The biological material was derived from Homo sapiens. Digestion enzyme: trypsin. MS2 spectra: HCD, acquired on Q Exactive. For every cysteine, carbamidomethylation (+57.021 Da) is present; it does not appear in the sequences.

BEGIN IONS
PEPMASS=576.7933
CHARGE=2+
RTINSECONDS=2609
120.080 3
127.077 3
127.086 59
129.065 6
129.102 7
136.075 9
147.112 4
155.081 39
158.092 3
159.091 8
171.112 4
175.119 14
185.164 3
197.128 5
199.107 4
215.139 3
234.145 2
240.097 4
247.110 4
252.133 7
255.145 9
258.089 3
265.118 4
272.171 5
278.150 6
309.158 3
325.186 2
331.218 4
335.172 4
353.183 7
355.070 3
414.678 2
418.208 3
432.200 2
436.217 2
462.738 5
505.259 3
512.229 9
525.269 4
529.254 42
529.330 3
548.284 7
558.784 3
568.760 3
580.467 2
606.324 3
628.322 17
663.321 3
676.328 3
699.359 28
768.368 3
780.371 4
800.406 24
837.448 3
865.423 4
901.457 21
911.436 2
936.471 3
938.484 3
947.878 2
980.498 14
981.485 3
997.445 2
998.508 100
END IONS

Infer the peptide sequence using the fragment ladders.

The precursor has m/z 576.7933 and charge 2+, which gives a neutral mass of 1151.572 Da.

y ions, from the C-terminus, starting at water plus a proton (19.018):
y1 175.119: +156.101 = R
y2 272.171: +97.052 = P
y3 432.200: +160.029 = C(+57.02)
y4 529.254: +97.054 = P
y5 628.322: +99.068 = V
y6 699.359: +71.037 = A
y7 800.406: +101.047 = T
y8 901.457: +101.051 = T
y9 998.508: +97.051 = P
Gap between the last y ion and the whole peptide (MH+): 154.07 = maybe G + P; order not shown

Series: b; read from: N-terminus; start: a proton (1.007):
b2 155.081: +154.074 = maybe G + P; order not shown
b3 252.133: +97.052 = P
b4 353.183: +101.050 = T
b6 525.269: +172.086 = maybe A + T; order not shown

Combined: [154.074]PTTAVPCPR. These steps give only the mass of each gap.

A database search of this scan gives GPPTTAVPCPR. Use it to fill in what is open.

GP accounts for the 154.074 gap (calc. 154.074).
Whole peptide: calculated 1151.576 Da, measured 1151.572.

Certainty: high, 99%
Assigned peaks:
- a2, 127.086
- b2, 155.081
- y1-NH3, 158.092
- internal AV, 171.112
- y1, 175.119
- internal VP, 197.128
- internal PT, 199.107
- b3, 252.133
- y2-NH3, 255.145
- internal PC, 258.089
- y2, 272.171
- a4, 325.186
- b4-H2O, 335.172
- b4, 353.183
- y3, 432.200
- b5-H2O, 436.217
- y4-NH3, 512.229
- b6, 525.269
- y4, 529.254
- y10++, 548.284
- b7-H2O, 606.324
- y5, 628.322
- y6, 699.359
- y7, 800.406
- y8, 901.457
- y9-H2O, 980.498
- y9-NH3, 981.485
- y9, 998.508